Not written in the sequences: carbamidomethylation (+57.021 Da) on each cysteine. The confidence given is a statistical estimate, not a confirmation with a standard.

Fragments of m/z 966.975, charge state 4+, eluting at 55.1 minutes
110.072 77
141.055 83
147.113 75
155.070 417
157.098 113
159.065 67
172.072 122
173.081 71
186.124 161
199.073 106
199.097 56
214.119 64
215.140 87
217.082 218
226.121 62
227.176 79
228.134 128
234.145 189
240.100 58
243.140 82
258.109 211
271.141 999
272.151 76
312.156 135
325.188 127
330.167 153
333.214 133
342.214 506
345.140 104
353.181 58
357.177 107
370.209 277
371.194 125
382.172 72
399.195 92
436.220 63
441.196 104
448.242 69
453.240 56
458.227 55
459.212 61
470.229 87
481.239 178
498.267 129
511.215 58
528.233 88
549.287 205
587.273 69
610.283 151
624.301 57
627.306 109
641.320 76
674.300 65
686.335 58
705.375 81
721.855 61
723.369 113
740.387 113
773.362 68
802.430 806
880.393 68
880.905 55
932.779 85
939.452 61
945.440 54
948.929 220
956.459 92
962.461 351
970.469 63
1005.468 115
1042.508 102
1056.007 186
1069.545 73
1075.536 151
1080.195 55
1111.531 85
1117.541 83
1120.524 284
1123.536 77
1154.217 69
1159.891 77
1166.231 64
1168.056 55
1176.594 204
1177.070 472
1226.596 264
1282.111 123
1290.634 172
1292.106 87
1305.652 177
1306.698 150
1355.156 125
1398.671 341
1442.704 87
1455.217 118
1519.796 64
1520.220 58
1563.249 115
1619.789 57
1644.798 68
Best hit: VGNVQELSELSEQVLETLHDAMHETLCPGVTDVSK (very strong)
Modified residues: only the fixed ones
Explained intensity: 79%
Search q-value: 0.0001
Fragment annotation: 110.072 is imm. H, 147.113 is y(1), 157.098 is b(2), 172.072 is internal-GN, 186.124 is internal-NV-CO, 199.073 is internal-SE-H2O, 214.119 is internal-NV, 215.140 is internal-TL, 217.082 is internal-SE, 228.134 is internal-VQ, 234.145 is y(2), 240.100 is internal-QE-H2O, 258.109 is internal-QE, 271.141 is b(3), 312.156 is internal-ELS-H2O, 330.167 is internal-ELS, 333.214 is y(3), 342.214 is a(4), 345.140 is internal-SEQ, 353.181 is b(4)-NH3, 357.177 is internal-VQE, 370.209 is b(4), 371.194 is internal-QEL, 448.242 is y(4), 458.227 is internal-QELS, 459.212 is internal-ELSE, 481.239 is b(5)-NH3, 498.267 is b(5), 549.287 is y(5), 587.273 is y(16) 3+, 610.283 is b(6)-NH3, 627.306 is b(6), 705.375 is y(7), 721.855 is y(13) 2+, 723.369 is b(7)-NH3, 740.387 is b(7), 802.430 is y(8), 880.393 is y(16) 2+, 932.779 is y(25) 3+, 939.452 is b(9)-NH3, 945.440 is y(9)-NH3, 948.929 is y(17) 2+, 956.459 is b(9), 962.461 is y(9), 970.469 is y(26) 3+, 1005.468 is y(18) 2+, 1042.508 is y(28) 3+, 1056.007 is y(19) 2+, 1069.545 is b(10), 1075.536 is y(10), 1080.195 is y(29) 3+, 1111.531 is y(20)-H2O 2+, 1120.524 is y(20) 2+, 1168.056 is y(21)-H2O 2+, 1176.594 is y(11), 1177.070 is y(21) 2+, 1226.596 is y(22) 2+, 1282.111 is y(23)-NH3 2+, 1290.634 is y(23) 2+, 1305.652 is y(12), 1355.156 is y(24) 2+, 1398.671 is y(25) 2+, 1442.704 is y(13), 1455.217 is y(26) 2+, 1563.249 is y(28) 2+, 1619.789 is y(29) 2+, 1644.798 is y(15)

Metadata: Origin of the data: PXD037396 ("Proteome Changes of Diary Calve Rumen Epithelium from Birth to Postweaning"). Sample: Bos taurus. Experimental condition: strain: Holstein; material: rumen epithelium. Protease: trypsin. Note that the data were acquired on Q Exactive HF with HCD fragmentation.